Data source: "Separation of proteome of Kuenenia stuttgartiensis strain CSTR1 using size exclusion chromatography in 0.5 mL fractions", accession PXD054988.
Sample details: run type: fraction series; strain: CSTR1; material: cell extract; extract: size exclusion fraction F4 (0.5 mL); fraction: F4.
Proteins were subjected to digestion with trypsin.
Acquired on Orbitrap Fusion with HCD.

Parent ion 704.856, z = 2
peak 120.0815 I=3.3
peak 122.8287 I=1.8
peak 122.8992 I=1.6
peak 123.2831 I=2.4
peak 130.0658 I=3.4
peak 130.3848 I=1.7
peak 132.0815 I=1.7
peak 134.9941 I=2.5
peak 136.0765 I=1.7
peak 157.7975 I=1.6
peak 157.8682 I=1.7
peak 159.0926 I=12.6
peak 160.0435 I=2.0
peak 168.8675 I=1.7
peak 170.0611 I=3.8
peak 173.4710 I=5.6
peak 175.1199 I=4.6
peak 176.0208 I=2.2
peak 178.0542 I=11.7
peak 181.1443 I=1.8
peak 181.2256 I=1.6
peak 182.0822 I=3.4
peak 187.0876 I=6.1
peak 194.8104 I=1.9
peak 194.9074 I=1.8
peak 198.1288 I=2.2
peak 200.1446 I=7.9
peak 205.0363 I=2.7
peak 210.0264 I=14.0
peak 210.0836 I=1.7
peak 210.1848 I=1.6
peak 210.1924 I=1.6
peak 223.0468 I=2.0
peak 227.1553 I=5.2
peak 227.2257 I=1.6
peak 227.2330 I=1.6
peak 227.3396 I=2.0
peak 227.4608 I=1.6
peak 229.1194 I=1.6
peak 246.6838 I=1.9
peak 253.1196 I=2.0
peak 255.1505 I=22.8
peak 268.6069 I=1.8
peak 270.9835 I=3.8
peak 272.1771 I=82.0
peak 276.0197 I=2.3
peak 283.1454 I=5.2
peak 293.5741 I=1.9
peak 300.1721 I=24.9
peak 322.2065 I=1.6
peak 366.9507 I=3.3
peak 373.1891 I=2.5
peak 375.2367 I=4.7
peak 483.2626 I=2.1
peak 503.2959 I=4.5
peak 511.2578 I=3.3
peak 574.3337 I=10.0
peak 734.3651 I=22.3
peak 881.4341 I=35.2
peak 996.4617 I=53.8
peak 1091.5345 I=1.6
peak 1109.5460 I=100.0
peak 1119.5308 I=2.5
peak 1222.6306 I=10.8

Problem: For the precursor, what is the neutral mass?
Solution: 1407.697 Da, i.e. (m/z − 1.00728) × 2.

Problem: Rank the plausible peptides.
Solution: WIIDFC[+57.0215]AQSLR - 99%

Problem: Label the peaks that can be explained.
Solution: 120.08 -> immonium F | 159.09 -> immonium W | 175.12 -> y1 | 229.12 -> int ID | 272.18 -> a2 | 300.17 -> b2 | 375.24 -> y3 | 503.30 -> y4 | 574.33 -> y5 | 734.37 -> y6 | 881.43 -> y7 | 996.46 -> y8 | 1091.53 -> y9-H2O | 1109.55 -> y9 | 1222.63 -> y10

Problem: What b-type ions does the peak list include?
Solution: b2.

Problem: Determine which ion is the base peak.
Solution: m/z 1109.5460 is due to y9, that is, the last 9 residues (IDFCAQSLR), charge 1+.